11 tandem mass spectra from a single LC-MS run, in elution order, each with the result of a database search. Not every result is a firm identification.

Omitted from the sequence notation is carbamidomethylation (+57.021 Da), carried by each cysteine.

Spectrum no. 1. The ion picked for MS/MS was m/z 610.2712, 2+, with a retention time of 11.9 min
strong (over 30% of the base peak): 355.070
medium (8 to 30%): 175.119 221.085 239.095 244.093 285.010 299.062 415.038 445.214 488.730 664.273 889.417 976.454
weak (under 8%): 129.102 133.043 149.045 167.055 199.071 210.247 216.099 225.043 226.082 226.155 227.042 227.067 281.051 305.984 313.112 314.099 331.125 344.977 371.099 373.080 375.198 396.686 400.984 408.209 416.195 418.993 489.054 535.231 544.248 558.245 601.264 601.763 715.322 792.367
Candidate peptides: {"NESPKECAER": 0.99}
Explained intensity: 39%
Taxon: Clostridioides difficile
Annotated peaks: 133.043 imm C(cam), 175.119 y1, 216.099 a2, 226.082 b2-H2O, 227.067 b2-NH3, 244.093 b2, 313.112 b3-H2O, 314.099 b3-NH3, 331.125 b3, 375.198 y3, 396.686 y6^2, 445.214 y7^2, 488.730 y8^2, 535.231 y4, 544.248 y9-H2O^2, 601.264 precursor-H2O^2, 601.763 precursor-NH3^2, 664.273 y5, 792.367 y6, 889.417 y7, 976.454 y8

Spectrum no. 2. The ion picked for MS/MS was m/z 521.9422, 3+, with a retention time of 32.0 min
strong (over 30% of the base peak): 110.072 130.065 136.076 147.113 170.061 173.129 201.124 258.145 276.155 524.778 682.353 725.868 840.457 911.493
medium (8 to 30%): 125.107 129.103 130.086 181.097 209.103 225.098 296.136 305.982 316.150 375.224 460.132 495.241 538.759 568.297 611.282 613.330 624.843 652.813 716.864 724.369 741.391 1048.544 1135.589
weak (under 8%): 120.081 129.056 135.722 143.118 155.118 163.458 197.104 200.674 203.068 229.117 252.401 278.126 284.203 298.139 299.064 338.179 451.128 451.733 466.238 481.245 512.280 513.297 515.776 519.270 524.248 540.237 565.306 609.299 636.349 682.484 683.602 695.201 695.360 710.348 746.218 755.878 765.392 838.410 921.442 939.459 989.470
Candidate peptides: {"LSDISHAVQTHVEK": 0.99}
Explained intensity: 61%
Taxon: Clostridioides difficile
Annotated peaks: 110.072 imm H, 129.103 y1-H2O, 130.086 y1-NH3, 147.113 y1, 173.129 a2, 197.104 int SH-CO, 201.124 b2, 203.068 int SD, 209.103 int HA, 225.098 int SH, 229.117 int DI, 258.145 y2-H2O, 276.155 y2, 278.126 int SHA-H2O, 296.136 int SHA, 298.139 b3-H2O, 316.150 b3, 375.224 y3, 466.238 int VQTH, 512.280 y4, 515.776 y9-H2O^2, 524.778 y9^2, 568.297 y10^2, 613.330 y5, 624.843 y11^2, 682.353 y12^2, 716.864 y13-H2O^2, 724.369 b7, 725.868 y13^2, 741.391 y6, 840.457 y7, 911.493 y8, 1048.544 y9, 1135.589 y10

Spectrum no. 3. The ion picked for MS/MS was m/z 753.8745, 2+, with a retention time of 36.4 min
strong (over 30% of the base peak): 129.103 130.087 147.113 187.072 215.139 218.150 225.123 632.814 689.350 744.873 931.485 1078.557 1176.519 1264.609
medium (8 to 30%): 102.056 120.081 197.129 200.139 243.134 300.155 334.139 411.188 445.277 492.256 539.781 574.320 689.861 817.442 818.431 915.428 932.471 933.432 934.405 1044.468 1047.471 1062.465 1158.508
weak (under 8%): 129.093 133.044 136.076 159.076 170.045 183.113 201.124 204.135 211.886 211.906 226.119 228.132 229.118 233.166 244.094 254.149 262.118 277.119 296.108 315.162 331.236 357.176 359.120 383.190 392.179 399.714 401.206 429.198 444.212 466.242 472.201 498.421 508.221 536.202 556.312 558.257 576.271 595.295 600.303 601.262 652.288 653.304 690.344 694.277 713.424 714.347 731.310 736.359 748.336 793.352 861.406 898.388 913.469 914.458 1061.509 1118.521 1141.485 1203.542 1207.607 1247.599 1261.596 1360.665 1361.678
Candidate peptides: {"ELGEFNKDENIAK": 0.99}
Explained intensity: 80%
Taxon: Clostridioides difficile
Annotated peaks: 102.056 a1, 120.081 imm F, 129.103 y1-H2O, 130.087 y1-NH3, 147.113 y1, 159.076 int GE-CO, 187.072 int GE, 200.139 y2-H2O, 201.124 y2-NH3, 215.139 a2, 218.150 y2, 225.123 b2-H2O, 243.134 b2, 244.094 int EN, 262.118 int FN, 277.119 int EF, 300.155 b3, 331.236 y3, 334.139 int GEF, 357.176 int ENI, 359.120 int DEN, 401.206 a4, 411.188 b4-H2O, 429.198 b4, 445.277 y4, 466.242 y8^2, 472.201 int DENI, 539.781 y9^2, 556.312 y5-H2O, 558.257 b5-H2O, 574.320 y5, 576.271 b5, 595.295 y10-H2O^2, 632.814 y11^2, 689.350 y6, 744.873 precursor-H2O^2, 817.442 y7, 913.469 y8-H2O, 914.458 y8-NH3, 915.428 b8-H2O, 931.485 y8, 933.432 b8, 1044.468 b9-H2O, 1062.465 b9, 1078.557 y9, 1158.508 b10-H2O, 1176.519 b10, 1207.607 y10, 1247.599 y11-NH3, 1264.609 y11

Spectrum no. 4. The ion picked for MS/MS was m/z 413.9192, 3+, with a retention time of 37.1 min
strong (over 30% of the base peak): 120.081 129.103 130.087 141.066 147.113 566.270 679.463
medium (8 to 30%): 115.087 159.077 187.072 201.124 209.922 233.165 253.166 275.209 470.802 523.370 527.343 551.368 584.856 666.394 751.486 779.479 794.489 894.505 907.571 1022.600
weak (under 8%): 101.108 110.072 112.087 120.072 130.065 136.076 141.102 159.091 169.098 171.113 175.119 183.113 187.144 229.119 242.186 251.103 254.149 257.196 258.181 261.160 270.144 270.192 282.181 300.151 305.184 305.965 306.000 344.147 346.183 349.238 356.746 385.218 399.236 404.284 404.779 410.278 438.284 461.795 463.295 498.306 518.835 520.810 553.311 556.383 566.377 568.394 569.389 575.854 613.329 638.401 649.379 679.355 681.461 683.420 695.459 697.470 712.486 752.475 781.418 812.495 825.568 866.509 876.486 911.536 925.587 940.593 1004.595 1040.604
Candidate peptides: {"ADLDLRPALKK": 0.99}
Explained intensity: 44%
Taxon: Clostridioides difficile
Annotated peaks: 101.108 imm K, 112.087 imm R-NH3, 129.103 y1-H2O, 130.087 y1-NH3, 147.113 y1, 159.077 a2, 187.072 b2, 257.196 y2-H2O, 258.181 y2-NH3, 275.209 y2, 282.181 int PAL, 300.151 b3, 344.147 int DLD, 356.746 y6^2, 385.218 int DLR, 404.779 y7-NH3^2, 410.278 int PALK, 438.284 int LRPA, 461.795 y8-H2O^2, 470.802 y8^2, 498.306 int LDLR, 518.835 y9-NH3^2, 527.343 y9^2, 556.383 y5, 575.854 y10-H2O^2, 584.856 y10^2, 695.459 y6-NH3, 712.486 y6, 781.418 b7, 825.568 y7, 940.593 y8

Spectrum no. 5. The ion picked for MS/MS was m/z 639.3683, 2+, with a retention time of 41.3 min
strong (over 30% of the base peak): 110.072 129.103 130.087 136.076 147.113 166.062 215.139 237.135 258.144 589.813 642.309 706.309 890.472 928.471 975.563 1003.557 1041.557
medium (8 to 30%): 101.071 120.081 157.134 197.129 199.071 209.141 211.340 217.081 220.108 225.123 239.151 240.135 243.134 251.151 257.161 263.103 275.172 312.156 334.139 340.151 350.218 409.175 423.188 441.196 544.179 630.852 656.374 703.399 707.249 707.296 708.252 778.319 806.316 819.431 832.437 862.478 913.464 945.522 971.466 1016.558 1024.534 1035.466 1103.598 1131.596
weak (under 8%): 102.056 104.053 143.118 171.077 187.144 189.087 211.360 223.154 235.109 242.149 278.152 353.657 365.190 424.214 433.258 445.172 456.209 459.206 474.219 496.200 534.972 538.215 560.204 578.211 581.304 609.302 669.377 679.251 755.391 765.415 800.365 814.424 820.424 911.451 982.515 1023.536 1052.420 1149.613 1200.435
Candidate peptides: {"SREIIGYAIQK": 0.75, "SERIIGYAIQK": 0.10}
The order of two neighbouring residues is in doubt.
Annotated peaks (best match): 101.071 imm Q, 102.056 imm E, 129.103 y1-H2O, 130.087 y1-NH3, 136.076 imm Y, 147.113 y1, 257.161 y2-H2O, 258.144 y2-NH3, 275.172 y2, 630.852 precursor-NH3^2, 656.374 b6, 819.431 b7, 862.478 a8, 890.472 b8, 975.563 a9, 1003.557 b9
Probable second peptide in the scan: FDAIEGELKEK, 2+, precursor 639.83. Ions: 263.103 b2, 334.139 b3, 703.399 y6, 832.437 y7, 945.522 y8, 1016.558 y9, 1131.596 y10

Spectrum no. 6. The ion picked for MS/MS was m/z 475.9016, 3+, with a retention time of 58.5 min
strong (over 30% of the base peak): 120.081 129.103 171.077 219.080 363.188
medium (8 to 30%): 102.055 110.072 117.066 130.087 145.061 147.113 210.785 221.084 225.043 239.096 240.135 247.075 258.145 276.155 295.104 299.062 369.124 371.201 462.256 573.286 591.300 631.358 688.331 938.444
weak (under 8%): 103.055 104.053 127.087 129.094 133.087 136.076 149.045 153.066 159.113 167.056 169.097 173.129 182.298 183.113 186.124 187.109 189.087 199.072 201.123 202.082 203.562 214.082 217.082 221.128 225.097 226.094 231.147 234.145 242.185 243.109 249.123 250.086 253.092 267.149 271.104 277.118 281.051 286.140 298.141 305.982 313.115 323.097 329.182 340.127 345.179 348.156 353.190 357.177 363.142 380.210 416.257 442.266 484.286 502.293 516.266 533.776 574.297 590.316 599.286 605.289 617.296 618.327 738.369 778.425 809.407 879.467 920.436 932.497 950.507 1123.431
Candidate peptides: {"DMIKEAFEVSEK": 0.99}
Explained intensity: 58%
Taxon: Clostridioides difficile
Annotated peaks: 102.055 imm E, 104.053 imm M, 120.081 imm F, 129.103 y1-H2O, 130.087 y1-NH3, 147.113 y1, 159.113 int VS-CO, 169.097 int VS-H2O, 187.109 int VS, 189.087 int SE-CO, 199.072 int SE-H2O, 217.082 int SE, 219.080 a2, 242.185 int IK, 247.075 b2, 249.123 int FE-CO, 258.145 y2-H2O, 276.155 y2, 277.118 int FE, 329.182 int KEA, 345.179 y3-H2O, 348.156 int EAF, 363.188 y3, 442.266 int IKEA, 462.256 y4, 533.776 y9^2, 573.286 y5-H2O, 590.316 y10^2, 591.300 y5, 599.286 b5-H2O, 617.296 b5, 688.331 b6, 738.369 y6, 809.407 y7, 920.436 y8-H2O, 938.444 y8

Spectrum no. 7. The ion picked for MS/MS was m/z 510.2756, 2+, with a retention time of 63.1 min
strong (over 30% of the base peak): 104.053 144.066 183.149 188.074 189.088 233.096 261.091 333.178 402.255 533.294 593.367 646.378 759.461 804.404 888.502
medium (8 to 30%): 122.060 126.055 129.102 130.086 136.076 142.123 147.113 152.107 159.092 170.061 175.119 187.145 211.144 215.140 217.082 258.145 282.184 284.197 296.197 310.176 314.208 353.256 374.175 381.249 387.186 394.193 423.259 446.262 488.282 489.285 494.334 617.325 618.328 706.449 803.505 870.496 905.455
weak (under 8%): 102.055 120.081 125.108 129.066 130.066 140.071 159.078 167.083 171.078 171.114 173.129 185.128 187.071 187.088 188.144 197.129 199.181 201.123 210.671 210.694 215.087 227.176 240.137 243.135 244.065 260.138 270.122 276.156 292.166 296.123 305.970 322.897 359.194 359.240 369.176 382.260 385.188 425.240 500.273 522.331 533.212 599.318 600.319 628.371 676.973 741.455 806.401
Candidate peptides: {"MEILSLGEK": 0.99}
Explained intensity: 49%
Taxon: Clostridioides difficile
Annotated peaks: 102.055 imm E, 104.053 imm M, 129.102 y1-H2O, 130.086 y1-NH3, 147.113 y1, 159.078 int GE-CO, 171.114 int LG, 173.129 int LS-CO, 187.071 int GE, 199.181 int IL-CO, 201.123 int LS, 215.140 int EI-CO, 227.176 int IL, 233.096 a2, 243.135 int EI, 258.145 y2-H2O, 261.091 b2, 276.156 y2, 296.197 int ILS-H2O, 314.208 int ILS, 333.178 y3, 374.175 b3, 387.186 int SLGE, 446.262 y4, 533.294 y5, 628.371 y6-H2O, 646.378 y6, 741.455 y7-H2O, 759.461 y7, 870.496 y8-H2O, 888.502 y8
Probable second peptide in the scan: DTPIAVIYK, 2+, precursor 510.29. Ions: 217.082 b2, 310.176 y2, 423.259 y3, 522.331 y4, 593.367 y5, 706.449 y6, 803.505 y7

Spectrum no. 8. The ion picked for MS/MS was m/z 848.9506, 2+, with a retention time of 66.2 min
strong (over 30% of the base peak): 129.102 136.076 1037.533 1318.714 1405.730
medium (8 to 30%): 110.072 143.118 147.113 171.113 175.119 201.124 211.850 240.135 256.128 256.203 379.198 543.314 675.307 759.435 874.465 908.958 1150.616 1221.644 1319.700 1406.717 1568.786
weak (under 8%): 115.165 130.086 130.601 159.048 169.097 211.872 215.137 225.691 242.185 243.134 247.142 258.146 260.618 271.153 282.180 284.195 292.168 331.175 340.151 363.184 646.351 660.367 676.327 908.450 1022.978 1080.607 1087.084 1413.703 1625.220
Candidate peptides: {"KYSPALYDLTELQR": 0.99}
Explained intensity: 47%
Taxon: Clostridioides difficile
Annotated peaks: 136.076 imm Y, 169.097 int PA, 175.119 y1, 215.137 int LT, 243.134 int EL, 256.128 int SPA, 282.180 int PAL, 292.168 b2, 379.198 b3, 646.351 y5, 660.367 b6, 759.435 y6, 874.465 y7, 1037.533 y8, 1150.616 y9, 1221.644 y10, 1318.714 y11, 1405.730 y12, 1568.786 y13

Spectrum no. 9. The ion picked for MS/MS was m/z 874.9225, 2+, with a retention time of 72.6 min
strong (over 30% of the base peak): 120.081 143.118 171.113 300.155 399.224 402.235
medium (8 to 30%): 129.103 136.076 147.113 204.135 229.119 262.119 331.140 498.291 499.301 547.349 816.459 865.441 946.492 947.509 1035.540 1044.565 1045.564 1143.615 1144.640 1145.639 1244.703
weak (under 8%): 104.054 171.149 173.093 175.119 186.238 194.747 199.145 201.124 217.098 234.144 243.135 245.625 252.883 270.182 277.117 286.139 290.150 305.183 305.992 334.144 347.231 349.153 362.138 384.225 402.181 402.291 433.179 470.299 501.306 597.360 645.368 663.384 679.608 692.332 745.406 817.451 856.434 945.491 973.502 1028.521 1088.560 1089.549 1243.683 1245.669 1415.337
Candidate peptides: {"FNSAFM[Oxidation]GISNYVPTGK": 0.99}
Explained intensity: 34%
Taxon: Clostridioides difficile
Annotated peaks: 104.054 imm M, 120.081 imm F, 129.103 y1-H2O, 136.076 imm Y, 147.113 y1, 204.135 y2, 262.119 b2, 305.183 y3, 331.140 b3-H2O, 349.153 b3, 384.225 y4-H2O, 402.181 b4-H2O, 402.235 y4, 501.306 y5, 692.332 y13-NH3^2, 865.441 y8, 1035.540 y10

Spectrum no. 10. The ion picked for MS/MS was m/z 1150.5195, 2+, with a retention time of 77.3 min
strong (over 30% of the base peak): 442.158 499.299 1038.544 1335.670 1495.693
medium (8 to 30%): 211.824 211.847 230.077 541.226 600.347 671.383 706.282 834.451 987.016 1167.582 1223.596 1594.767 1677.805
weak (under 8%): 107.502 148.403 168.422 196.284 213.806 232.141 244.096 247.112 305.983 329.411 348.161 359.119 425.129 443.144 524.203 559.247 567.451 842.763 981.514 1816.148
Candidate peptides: {"DNETVM[Oxidation]VCPAEGFYATPGLGR": 0.99}
Explained intensity: 79%
Taxon: Clostridioides difficile
Annotated peaks: 230.077 b2, 232.141 y2, 247.112 int VM[Oxidation], 348.161 int TVM[Oxidation], 359.119 b3, 442.158 b4-H2O, 443.144 b4-NH3, 499.299 y5, 541.226 b5-H2O, 600.347 y6, 671.383 y7, 706.282 b6, 834.451 y8, 981.514 y9, 1038.544 y10, 1167.582 y11, 1335.670 y13, 1495.693 y14, 1594.767 y15, 1677.805 y16-CH4SO

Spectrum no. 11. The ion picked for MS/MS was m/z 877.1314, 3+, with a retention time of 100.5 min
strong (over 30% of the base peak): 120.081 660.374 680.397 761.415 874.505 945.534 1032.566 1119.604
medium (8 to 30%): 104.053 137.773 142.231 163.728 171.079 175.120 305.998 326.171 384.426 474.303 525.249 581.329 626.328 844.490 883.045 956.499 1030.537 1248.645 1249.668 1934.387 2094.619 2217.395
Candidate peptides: {"VPLDGVVVDGVSMLDTSALTGESVLR": 0.90}
Explained intensity: 67%
Taxon: Clostridioides difficile
Annotated peaks: 104.053 imm M, 175.120 y1, 326.171 int PLD, 474.303 y4, 581.329 b6, 660.374 y6, 680.397 b7, 761.415 y7, 874.505 y8, 945.534 y9, 1032.566 y10, 1119.604 b12-H2O, 1248.645 y12

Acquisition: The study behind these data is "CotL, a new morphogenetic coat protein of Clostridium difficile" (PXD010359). Origin (species): Clostridioides difficile 630. Spore protein pellets in 8 M urea/100 mM NH4HCO3, sonicated, reduced (TCEP), alkylated (iodoacetamide), digested with Lys-C then trypsin, C18 desalted; nLC-1000 coupled to Q Exactive HF, DDA. Recorded for this sample: strain: 630; material: spores; extract: total spore proteins, urea 8 M. The sample was digested using trypsin. Tandem mass spectra were obtained on Q Exactive HF by means of HCD fragmentation.